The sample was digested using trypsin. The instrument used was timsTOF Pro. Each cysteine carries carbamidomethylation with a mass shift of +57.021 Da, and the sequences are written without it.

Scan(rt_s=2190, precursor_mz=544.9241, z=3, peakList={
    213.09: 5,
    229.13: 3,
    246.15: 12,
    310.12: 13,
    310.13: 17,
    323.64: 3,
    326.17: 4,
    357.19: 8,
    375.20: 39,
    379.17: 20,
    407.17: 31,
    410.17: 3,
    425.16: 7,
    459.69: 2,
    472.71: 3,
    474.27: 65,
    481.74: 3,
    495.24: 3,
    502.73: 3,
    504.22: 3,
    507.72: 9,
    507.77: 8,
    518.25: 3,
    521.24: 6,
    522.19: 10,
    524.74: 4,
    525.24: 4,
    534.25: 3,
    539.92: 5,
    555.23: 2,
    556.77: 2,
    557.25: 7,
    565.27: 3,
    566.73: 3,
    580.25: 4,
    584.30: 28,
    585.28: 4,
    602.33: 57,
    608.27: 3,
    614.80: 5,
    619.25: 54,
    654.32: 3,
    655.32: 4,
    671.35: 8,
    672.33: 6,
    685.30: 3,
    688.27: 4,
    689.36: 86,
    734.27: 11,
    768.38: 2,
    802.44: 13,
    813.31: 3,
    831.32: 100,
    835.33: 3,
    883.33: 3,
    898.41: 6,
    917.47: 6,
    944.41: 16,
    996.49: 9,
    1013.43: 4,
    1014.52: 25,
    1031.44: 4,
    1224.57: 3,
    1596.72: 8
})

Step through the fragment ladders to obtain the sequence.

The precursor, m/z 544.9241 with charge state 3+, has neutral mass 1631.750 Da.

y ions, from the C-terminus, starting at water plus a proton (19.018):
y2 246.15: +227.13 = possibly A + R, or L/I + N, or Q + V (order not shown)
y3 375.20: +129.05 = E
y4 474.27: +99.07 = V
y5 602.33: +128.06 = Q
y6 689.36: +87.03 = S
y7 802.44: +113.08 = L/I
y8 917.47: +115.03 = D
y9 1014.52: +97.05 = P
What is left from the last y ion to MH+: 618.24 = an open gap

The b ladder begins at 1.007 (a proton) and is read from the N-terminus:
b? 407.17: +406.16 = an open gap
b? 504.22: +97.05 = P
b? 619.25: +115.03 = D
b? 831.32: +212.07 = possibly D + P (order not shown)
b? 944.41: +113.09 = L/I
b? 1031.44: +87.03 = S

From these steps alone: {406.16}PDPDLSQVE{227.13}. Leu and Ile weigh the same, so both are written L.

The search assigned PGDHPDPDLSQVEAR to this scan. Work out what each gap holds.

PGDH accounts for the 406.16 gap (calc. 406.160).
AR accounts for the 227.13 gap (calc. 227.138).
Peptide mass: 1631.754 Da (calculated).

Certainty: 99%
Labelled peaks: internal PD at 213.09; y2-NH3+ at 229.13; y2+ at 246.15; b6++ at 310.13; internal PDL at 326.17; y3-H2O+ at 357.19; y3+ at 375.20; a4+ at 379.17; b4+ at 407.17; internal PDPD at 425.16; b9++ at 472.71; y4+ at 474.27; b5+ at 504.22; y9++ at 507.77; y10-NH3++ at 556.77; y10++ at 565.27; b11++ at 580.25; y5+ at 602.33; b6+ at 619.25; y6-H2O+ at 671.35; y6-NH3+ at 672.33; b13-H2O++ at 685.30; y6+ at 689.36; y7+ at 802.44; b8-H2O+ at 813.31; b8+ at 831.32; y8+ at 917.47; b9+ at 944.41; b10-H2O+ at 1013.43; y9+ at 1014.52; b10+ at 1031.44